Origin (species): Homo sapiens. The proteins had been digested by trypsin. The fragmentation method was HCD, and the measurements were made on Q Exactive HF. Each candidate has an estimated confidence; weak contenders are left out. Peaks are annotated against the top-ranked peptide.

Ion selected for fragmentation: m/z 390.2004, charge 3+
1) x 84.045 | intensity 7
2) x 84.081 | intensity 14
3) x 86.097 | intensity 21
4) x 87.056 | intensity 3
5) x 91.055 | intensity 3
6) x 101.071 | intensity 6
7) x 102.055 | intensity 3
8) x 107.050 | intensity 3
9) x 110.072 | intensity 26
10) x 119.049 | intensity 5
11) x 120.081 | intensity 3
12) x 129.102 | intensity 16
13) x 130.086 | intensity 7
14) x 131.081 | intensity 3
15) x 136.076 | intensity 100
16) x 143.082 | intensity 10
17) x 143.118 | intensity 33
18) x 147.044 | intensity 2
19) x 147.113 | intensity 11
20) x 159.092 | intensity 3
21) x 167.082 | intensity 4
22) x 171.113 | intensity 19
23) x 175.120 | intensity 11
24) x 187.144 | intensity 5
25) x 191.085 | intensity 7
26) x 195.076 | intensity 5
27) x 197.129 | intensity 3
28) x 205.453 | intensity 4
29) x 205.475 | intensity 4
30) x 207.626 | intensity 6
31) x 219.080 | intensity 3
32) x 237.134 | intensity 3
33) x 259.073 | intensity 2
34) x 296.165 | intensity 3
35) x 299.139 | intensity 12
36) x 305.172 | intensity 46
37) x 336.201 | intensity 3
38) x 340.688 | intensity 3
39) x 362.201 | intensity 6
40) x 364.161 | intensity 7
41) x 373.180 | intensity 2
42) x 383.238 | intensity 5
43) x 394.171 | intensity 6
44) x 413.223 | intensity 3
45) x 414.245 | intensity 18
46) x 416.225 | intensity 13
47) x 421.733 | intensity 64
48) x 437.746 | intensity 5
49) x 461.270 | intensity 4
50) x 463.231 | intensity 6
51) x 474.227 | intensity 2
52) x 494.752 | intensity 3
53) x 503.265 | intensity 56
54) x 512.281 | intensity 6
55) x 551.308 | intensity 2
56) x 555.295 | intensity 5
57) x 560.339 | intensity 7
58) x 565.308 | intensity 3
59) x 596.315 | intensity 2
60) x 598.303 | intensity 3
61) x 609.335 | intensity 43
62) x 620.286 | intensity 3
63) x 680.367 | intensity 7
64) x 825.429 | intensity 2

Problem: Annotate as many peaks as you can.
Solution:
y1: 175.120
y4: 416.225
y6^2: 336.201
y8^2: 421.733
y9^2: 503.265
y5-NH3: 555.295
y8-NH3: 825.429
y8-NH3^2: 413.223
y9-NH3^2: 494.752
a2: 299.139
imm. N: 87.056
imm. Y: 136.076

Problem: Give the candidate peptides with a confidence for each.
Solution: YYGNVRPSGR
Confidence: 0.98

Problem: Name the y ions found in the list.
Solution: y1, y4, y6, y8 and y9.

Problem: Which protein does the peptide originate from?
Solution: Inositol 1,4,5-trisphosphate-gated calcium channel ITPR1 (ITPR1, Q14643), residues 1752 to 1761.

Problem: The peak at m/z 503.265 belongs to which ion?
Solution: The ion y9^2 gives the peak at m/z 503.265; it corresponds to the last 9 residues (YGNVRPSGR), charge 2+.

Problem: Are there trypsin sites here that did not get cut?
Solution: No missed sites.